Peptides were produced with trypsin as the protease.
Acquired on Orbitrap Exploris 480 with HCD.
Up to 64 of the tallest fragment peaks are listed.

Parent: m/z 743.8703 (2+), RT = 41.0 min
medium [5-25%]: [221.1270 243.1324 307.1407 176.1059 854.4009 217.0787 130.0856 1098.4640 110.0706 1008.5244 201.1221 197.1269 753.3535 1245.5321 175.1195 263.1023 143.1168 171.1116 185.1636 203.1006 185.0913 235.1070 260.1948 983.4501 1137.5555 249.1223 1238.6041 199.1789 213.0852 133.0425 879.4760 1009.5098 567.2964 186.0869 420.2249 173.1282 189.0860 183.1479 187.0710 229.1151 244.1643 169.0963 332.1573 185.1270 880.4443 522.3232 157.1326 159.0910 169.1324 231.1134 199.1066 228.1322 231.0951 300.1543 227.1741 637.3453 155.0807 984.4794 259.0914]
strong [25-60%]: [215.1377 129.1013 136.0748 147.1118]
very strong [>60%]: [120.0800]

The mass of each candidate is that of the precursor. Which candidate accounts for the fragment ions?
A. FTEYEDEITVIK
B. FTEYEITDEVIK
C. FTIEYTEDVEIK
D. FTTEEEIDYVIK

Answer: D (FTTEEEIDYVIK). b and y ions matched to peaks: 4 for A, 4 for B, 4 for C and 9 for D.

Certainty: 99%
Peak labels:
120.08: imm(F)
129.10: y(1)-H2O
130.09: y(1)-NH3
136.07: imm(Y)
147.11: y(1)
221.13: a(2)
231.11: b(2)-H2O
249.12: b(2)
260.19: y(2)
332.16: b(3)-H2O
522.32: y(4)
637.35: y(5)
879.48: y(7)
1008.52: y(8)
1137.56: y(9)
1238.60: y(10)